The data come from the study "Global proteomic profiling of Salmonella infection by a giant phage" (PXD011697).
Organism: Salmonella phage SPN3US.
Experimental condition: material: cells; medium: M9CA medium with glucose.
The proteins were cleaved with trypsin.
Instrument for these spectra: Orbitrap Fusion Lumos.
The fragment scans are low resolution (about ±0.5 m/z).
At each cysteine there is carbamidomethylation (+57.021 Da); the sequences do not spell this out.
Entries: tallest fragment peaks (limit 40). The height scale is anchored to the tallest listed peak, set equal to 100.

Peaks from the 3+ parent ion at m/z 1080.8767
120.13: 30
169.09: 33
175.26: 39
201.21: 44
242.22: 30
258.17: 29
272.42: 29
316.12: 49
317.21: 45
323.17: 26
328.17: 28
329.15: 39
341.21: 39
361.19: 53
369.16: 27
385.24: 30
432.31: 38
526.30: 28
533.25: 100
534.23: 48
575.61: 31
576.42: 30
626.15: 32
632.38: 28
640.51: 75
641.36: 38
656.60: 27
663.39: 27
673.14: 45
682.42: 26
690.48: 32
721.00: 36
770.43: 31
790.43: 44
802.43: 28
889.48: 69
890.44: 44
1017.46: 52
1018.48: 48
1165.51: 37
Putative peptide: unknown
Precursor neutral mass: 3239.608 Da